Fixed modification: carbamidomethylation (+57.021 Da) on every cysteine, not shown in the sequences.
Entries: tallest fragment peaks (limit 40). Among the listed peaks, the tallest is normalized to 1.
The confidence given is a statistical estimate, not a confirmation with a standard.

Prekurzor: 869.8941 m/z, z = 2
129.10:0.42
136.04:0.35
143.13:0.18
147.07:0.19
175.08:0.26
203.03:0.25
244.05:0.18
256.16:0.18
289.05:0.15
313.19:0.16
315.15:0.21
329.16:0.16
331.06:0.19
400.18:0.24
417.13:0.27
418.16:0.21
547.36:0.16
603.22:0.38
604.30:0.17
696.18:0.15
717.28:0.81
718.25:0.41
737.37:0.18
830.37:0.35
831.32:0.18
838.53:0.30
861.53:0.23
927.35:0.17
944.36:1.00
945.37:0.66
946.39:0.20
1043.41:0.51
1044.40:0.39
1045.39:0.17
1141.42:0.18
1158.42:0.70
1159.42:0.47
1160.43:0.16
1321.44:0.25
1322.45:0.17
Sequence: SDAGSYDVNINWQNR
Reliability: 0.99
PTMs: none | Chemical formula: C73H107N23O27 | Mass error: +1.7 ppm | Cleavages seen: 12 of 14 | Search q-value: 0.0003 | Organism: Exaiptasia diaphana | Residues whose order the peaks leave open: S1-D2, A3-G4
Assigned peaks: 175.08 = y1; 289.05 = y2; 417.13 = y3; 603.22 = y4; 717.28 = y5; 830.37 = y6; 944.36 = y7; 1043.41 = y8; 1158.42 = y9; 1321.44 = y10; 203.03 = b2; 331.06 = b4; 696.18 = b7; 927.35 = y7-NH3; 1141.42 = y9-NH3; 256.16 = b3-H2O; 313.19 = b4-H2O; 400.18 = y3-NH3 or b5-H2O; 136.04 = imm(Y); 604.30 = y4 isotope; 718.25 = y5 isotope; 831.32 = y6 isotope; 945.37 = y7 isotope; 1044.40 = y8 isotope; 1159.42 = y9 isotope

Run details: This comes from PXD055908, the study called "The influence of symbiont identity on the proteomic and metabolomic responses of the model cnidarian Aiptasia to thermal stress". Sample source (organism): Exaiptasia diaphana. Experimental condition: material: host tissue fraction (symbionts removed). Proteins were cut into peptides with trypsin. Instrument: Orbitrap Fusion Lumos, HCD. Low-resolution MS/MS; allow 0.5 m/z on fragment masses.